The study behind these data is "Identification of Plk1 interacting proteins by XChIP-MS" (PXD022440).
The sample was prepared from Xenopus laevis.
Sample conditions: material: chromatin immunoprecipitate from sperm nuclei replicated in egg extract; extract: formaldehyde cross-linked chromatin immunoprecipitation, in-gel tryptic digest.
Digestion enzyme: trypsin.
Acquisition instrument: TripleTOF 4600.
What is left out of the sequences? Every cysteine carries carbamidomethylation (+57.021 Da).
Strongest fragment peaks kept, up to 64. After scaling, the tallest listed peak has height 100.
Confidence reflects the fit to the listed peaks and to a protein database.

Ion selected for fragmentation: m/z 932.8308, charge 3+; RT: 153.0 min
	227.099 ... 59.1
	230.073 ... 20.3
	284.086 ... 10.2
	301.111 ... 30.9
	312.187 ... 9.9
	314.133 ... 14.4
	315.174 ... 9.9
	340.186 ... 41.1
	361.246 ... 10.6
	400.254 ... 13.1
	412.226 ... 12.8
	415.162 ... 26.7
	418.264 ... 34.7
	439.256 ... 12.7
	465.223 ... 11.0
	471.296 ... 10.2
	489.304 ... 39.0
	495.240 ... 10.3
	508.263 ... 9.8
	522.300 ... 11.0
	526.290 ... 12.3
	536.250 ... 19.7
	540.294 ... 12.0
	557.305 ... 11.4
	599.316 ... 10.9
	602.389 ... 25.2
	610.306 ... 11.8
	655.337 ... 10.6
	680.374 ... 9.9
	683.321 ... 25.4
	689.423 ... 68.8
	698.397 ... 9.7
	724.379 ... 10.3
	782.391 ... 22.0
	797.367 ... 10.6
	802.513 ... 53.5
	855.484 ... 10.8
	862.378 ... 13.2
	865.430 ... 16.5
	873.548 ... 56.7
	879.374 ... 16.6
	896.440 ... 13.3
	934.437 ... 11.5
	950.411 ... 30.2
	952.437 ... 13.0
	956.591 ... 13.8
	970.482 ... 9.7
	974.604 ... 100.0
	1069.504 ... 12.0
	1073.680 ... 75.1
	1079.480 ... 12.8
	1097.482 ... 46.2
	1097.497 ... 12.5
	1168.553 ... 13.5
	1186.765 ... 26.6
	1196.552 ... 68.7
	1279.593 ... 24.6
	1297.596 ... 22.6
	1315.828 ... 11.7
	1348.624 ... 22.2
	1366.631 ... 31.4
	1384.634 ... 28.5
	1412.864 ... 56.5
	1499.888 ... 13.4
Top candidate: NDANPETHAFVTSPEIVTALSIAGTLK
Chance of being right: 99%
Elemental formula: C123H198N32O42 | Monoisotopic mass: 2795.4341 Da | Precursor error: +13.0 ppm | Backbone bonds with an ion: 19 of 26 | Measured neutral mass: 2795.471 Da | Order not fixed by the main ion series: N1-D2, P5-H8, P14-E15, T25-K27
Peak labels:
m/z 361.246: y3
m/z 418.264: y4
m/z 489.304: y5
m/z 602.389: y6
m/z 689.423: y7
m/z 802.513: y8
m/z 873.548: y9
m/z 974.604: y10
m/z 1073.680: y11
m/z 1186.765: y12
m/z 1412.864: y14
m/z 1499.888: y15
m/z 230.073: b2
m/z 301.111: b3
m/z 415.162: b4
m/z 879.374: b8
m/z 950.411: b9
m/z 1097.482: b10
m/z 1196.552: b11
m/z 1297.596: b12
m/z 1384.634: b13
m/z 400.254: y4-H2O
m/z 471.296: y5-H2O
m/z 956.591: y10-H2O
m/z 698.397: y14-NH3(2+)
m/z 284.086: b3-NH3
m/z 1079.480: b10-H2O
m/z 1279.593: b12-H2O
m/z 1366.631: b13-H2O
m/z 797.367: b15-NH3(2+)
m/z 1168.553: a11
m/z 536.250: int PETHA
m/z 683.321: int PETHAF